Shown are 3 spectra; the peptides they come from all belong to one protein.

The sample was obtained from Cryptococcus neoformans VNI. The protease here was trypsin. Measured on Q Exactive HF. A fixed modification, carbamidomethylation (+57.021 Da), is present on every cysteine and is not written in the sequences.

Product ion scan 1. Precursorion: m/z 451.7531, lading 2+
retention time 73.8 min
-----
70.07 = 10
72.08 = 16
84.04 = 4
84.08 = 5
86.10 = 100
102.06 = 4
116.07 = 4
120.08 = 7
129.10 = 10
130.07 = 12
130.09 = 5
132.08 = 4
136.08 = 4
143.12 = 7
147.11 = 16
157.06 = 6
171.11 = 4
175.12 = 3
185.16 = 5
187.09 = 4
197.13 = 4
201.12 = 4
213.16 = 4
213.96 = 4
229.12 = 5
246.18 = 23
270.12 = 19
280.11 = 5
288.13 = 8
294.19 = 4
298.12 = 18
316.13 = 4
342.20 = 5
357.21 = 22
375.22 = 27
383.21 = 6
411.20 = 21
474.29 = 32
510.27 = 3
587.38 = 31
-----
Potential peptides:
  EWLVEVK: 99%
Fragment matches:
72.08	imm(V)
84.04	imm(E-H2O)
84.08	imm(K-NH3)
86.10	imm(L/I)
102.06	a1
129.10	y1-H2O
130.09	y1-NH3
147.11	y1
185.16	internal LV-CO
201.12	internal VE-CO
213.16	internal LV
229.12	internal VE
246.18	y2
288.13	a2
294.19	y5++
298.12	b2-H2O
316.13	b2
342.20	internal LVE
357.21	y3-H2O
375.22	y3
411.20	b3-H2O
474.29	y4
510.27	b4-H2O
587.38	y5

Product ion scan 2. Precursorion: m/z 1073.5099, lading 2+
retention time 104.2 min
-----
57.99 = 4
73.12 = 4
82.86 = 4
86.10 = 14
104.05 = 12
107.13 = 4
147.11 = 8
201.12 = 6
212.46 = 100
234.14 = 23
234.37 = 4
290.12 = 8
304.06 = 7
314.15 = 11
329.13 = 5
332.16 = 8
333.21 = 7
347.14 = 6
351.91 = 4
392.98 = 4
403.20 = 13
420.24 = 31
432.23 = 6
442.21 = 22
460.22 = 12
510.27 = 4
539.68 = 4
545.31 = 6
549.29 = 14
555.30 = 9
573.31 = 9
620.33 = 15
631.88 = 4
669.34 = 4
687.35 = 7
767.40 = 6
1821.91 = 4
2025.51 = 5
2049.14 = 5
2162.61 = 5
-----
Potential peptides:
  ISMAGLNSNNVDYFAESVSK: 99%
Fragment matches:
86.10	imm(L/I)
104.05	imm(M)
147.11	y1
201.12	b2
234.14	y2
290.12	internal SMA
314.15	b3-H2O
332.16	b3
333.21	y3
347.14	internal SMAG
403.20	b4
420.24	y4
432.23	a5
442.21	b5-H2O
460.22	b5
545.31	a6
549.29	y5
555.30	b6-H2O
573.31	b6
620.33	y6
669.34	b7-H2O
687.35	b7
767.40	y7

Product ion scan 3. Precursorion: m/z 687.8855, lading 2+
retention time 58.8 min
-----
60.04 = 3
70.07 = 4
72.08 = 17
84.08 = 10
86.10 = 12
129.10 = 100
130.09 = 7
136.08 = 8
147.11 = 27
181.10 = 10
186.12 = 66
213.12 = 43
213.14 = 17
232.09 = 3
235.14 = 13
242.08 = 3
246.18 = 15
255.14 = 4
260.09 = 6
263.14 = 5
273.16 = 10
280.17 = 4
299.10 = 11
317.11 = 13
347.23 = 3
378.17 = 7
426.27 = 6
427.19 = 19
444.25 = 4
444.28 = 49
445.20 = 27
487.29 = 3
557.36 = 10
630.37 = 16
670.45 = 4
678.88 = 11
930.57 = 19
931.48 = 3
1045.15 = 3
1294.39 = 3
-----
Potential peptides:
  DGSGKPYILPTVK: 99%
Fragment matches:
60.04	imm(S)
70.07	imm(P)
72.08	imm(V)
84.08	imm(K-NH3)
86.10	imm(L/I)
129.10	y1-H2O
130.09	y1-NH3
136.08	imm(Y)
147.11	y1
186.12	internal GK
232.09	a3
242.08	b3-H2O
246.18	y2
255.14	internal SGK-H2O
260.09	b3
273.16	internal SGK
299.10	b4-H2O
317.11	b4
347.23	y3
426.27	y4-H2O
427.19	b5-H2O
444.28	y4
445.20	b5
487.29	internal PYIL
557.36	y5
630.37	y12++
670.45	y6
678.88	precursor-H2O++
930.57	y8
931.48	b9

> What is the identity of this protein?
Aspartate aminotransferase (CNAG_06088, J9W2G0).

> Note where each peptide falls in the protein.
DGSGKPYILPTVK (68-80), EWLVEVK (338-344), ISMAGLNSNNVDYFAESVSK (407-426).

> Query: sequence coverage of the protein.
They account for 40 of the protein's 432 residues (9%).